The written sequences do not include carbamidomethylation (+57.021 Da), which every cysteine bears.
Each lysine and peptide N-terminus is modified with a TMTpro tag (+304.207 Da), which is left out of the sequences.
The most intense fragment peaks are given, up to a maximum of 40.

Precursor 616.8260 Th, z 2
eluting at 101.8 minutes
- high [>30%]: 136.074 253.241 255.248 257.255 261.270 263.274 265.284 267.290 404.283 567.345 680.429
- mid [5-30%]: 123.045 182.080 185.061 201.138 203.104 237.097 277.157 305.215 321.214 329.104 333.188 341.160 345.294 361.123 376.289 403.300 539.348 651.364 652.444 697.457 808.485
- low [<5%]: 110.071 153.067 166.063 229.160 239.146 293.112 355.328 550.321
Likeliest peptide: VYLQNEY
Probability correct: 95%
Runners-up: none close
Mods: only the fixed ones; Theoretical neutral mass: 1231.6409 Da; Precursor error: -2.8 ppm; Matched intensity: 32%; Cleavages seen: 5 of 6; Species: Cricetulus griseus; Neutral mass: 1231.637 Da; Order not shown by the fragments: N5-E6
Assigned peaks: [(182.080, "y1"), (404.283, "b1"), (567.345, "b2"), (680.429, "b3"), (808.485, "b4"), (293.112, "y2-H2O"), (376.289, "a1"), (539.348, "a2"), (652.444, "a3"), (136.074, "immonium Y"), (305.215, "tag ion")]

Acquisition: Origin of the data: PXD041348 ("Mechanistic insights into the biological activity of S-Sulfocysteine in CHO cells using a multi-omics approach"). Material from Cricetulus griseus was analysed. Recorded for this sample: run type: fraction series; strain: CHO-K1 GS; material: cells; extract: tryptic peptides, high pH reversed-phase fraction; fraction: fraction 2. The proteins were cleaved with trypsin. The instrument used was timsTOF Pro.